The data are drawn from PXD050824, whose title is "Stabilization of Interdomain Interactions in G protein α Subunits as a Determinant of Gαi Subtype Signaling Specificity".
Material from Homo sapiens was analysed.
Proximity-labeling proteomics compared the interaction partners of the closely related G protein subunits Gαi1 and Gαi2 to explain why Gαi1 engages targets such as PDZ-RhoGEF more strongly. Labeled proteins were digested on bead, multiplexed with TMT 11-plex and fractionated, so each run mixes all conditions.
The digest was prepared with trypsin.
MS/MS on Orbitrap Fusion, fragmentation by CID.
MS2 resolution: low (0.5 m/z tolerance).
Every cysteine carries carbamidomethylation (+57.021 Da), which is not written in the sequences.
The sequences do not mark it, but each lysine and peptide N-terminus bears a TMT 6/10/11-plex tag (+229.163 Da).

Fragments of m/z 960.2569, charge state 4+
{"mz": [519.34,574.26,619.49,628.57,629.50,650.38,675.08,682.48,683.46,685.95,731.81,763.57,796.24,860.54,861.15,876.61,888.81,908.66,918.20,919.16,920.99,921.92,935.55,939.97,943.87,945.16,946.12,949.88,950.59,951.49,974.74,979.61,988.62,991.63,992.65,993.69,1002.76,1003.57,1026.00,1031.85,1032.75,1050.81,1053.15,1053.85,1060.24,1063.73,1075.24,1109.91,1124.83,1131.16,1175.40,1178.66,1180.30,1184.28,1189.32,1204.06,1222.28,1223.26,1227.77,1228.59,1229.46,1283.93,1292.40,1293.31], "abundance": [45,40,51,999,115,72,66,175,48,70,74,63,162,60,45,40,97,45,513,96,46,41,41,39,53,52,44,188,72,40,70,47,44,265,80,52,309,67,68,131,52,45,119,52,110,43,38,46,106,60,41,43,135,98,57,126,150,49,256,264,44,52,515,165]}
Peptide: AFAMIIDKLEEDINSSMTN[+0.9840]STAASRPPVTLR 0.95
PTMs: deamidation on N19; Chemical formula: C160[13C]8H279N41[15N]2O54S2; Calculated monoisotopic mass: 3837.0058 Da; Precursor error: -1.9 ppm; Share of listed intensity explained: 63%; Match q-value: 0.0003; Protein match: Poly(rC)-binding protein 1 (PCBP1, Q15365); Protein positions: 71-101; Precursor neutral mass: 3836.998 Da; Residues the ladder does not order: A1-A3, K8-L9, I13-N14, S16-M17, T18-N19, S20-R25, P26-L30
Ion assignments:
y6 682.48
y12++ 628.57
y17++ 888.81
y19++ 1002.76
y20++ 1060.24
y21++ 1124.83
y22++ 1189.32
y24+++ 949.88
b3 519.34
b4 650.38
b5 763.57
b6 876.61
b7 991.63
b10++ 796.24
b12++ 918.20
b14++ 1031.85
b15++ 1075.24
b17++ 1184.28
b19++ 1292.40
b25+++ 1053.15
b30+++ 1222.28
y9-NH3 979.61
y30+++ or y22-H2O++ 1180.30
y6 iso1 683.46
b7 iso1 992.65